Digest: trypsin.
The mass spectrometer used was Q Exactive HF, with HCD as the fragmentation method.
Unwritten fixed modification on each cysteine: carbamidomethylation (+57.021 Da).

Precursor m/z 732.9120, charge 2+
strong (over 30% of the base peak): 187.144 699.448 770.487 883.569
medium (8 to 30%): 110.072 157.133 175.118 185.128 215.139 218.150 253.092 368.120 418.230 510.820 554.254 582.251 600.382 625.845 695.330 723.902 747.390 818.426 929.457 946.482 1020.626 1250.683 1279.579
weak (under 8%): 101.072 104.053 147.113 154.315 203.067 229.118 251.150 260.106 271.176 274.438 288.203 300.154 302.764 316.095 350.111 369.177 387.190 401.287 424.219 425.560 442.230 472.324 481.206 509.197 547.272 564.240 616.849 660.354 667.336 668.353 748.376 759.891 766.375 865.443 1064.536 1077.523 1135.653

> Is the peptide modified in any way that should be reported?
None.

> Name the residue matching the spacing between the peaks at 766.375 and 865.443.
It works out to 99.068, which fits valine (V) (residue mass 99.068).

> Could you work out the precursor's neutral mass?
Result 1463.809 Da; calc: (m/z − 1.00728) × 2.

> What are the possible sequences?
TIDDHLAVQAIIR
Posterior probability: 99%

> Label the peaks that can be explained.
y7 770.487
y8 883.569
a2 187.144
y6 699.448
b5 582.251
y11 1250.683
a5 554.254
y9++ 510.820
imm. H 110.072
y5 600.382
b6 695.330
y1 175.118
y9 1020.626
y11++ 625.845
int. DH 253.092
int. DDH 368.120
b2 215.139
precursor-H2O++ 723.902
b5-H2O 564.240
int. HL 251.150
y4 472.324
int. IDDH 481.206
b7 766.375
a6 667.336
int. ID 229.118
y2-NH3 271.176
y10 1135.653
imm. Q 101.072
b8-H2O++ 424.219
y3 401.287
b10 1064.536
b8 865.443
y2 288.203
Probably mixed in: ALDSMQASLEAEAK/2 at m/z 732.35, with y1 147.113, b2 185.128, y2 218.150, b3 300.154, b4 387.190, y4 418.230, y5 547.272, y6 660.354, y7 747.390, y8 818.426, y9 946.482, y10 1077.523, y12 1279.579